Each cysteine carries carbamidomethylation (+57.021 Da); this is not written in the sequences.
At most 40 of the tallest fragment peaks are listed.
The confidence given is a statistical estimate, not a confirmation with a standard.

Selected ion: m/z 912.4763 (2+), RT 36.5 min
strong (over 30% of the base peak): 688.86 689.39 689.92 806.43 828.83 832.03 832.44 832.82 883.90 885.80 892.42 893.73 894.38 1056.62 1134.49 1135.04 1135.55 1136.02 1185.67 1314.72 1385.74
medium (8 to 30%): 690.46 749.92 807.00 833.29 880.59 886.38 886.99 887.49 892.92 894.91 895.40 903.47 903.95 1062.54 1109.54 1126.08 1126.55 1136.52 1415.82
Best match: VLLIAEECTKEEYVK 99%
Monoisotopic mass: 1822.9387 Da | Error: -0.3 ppm | Backbone bonds with an ion: 7 of 14 | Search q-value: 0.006 | Protein's organism: Homo sapiens | Measured neutral mass: 1822.938 Da | Cleavage: one end was not made by the enzyme
Annotated peaks:
- y12++, 749.92
- y13++, 806.43
- prec-H2O++, 903.47
- y8, 1056.62
- y9, 1185.67
- y10, 1314.72
- y11, 1385.74
- b12, 1415.82

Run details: The specimen is from Homo sapiens. Sample conditions: material: DGCR8 protein gel band; genotype: control; extract: in-gel tryptic digest. enzyme=trypsin. The instrument was Orbitrap Fusion, and the fragmentation method was CID. Fragment tolerance: 0.5 m/z.